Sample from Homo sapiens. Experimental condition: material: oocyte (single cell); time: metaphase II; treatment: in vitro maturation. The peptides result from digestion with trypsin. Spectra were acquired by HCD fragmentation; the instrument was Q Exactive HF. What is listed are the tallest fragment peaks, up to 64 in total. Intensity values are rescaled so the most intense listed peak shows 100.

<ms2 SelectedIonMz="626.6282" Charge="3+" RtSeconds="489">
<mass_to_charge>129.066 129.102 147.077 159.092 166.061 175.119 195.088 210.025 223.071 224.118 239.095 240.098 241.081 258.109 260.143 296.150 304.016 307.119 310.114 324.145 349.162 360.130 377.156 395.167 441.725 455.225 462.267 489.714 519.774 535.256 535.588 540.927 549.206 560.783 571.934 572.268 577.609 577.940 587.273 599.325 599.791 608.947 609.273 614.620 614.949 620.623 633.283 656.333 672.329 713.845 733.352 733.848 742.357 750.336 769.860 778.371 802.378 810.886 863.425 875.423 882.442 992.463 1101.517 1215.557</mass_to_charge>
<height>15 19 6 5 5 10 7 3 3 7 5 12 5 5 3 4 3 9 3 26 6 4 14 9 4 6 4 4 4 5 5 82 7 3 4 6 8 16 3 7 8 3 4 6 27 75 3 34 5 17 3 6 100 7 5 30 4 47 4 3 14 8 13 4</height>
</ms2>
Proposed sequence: EQHGDLC(+57.02)RPGEHVTSR (secure)
Theoretical neutral mass: 1876.8598 Da; Error: +1.6 ppm; Protein: Phosphatidylinositol-3,5-bisphosphate 3-phosphatase MTMR3 (MTMR3, Q13615); Position in protein: 145-160; Species: Homo sapiens; Order taken from the database: E1-Q2, P9-E11, V13-S15
Labelled peaks:
- y1, 175.119
- HG internal, 195.088
- b2-H2O, 240.098
- b2-NH3, 241.081
- b2, 258.109
- HGD internal, 310.114
- b3-H2O, 377.156
- b3, 395.167
- y8++, 441.725
- y4, 462.267
- b8-H2O++, 489.714
- y9++, 519.774
- y14+++, 540.927
- b5-H2O, 549.206
- y5, 599.325
- y10++, 599.791
- precursor-H2O+++, 620.623
- y11++, 656.333
- y12++, 713.845
- y13-H2O++, 733.352
- y13-NH3++, 733.848
- y13++, 742.357
- y14-NH3++, 802.378
- y14++, 810.886
- y8, 882.442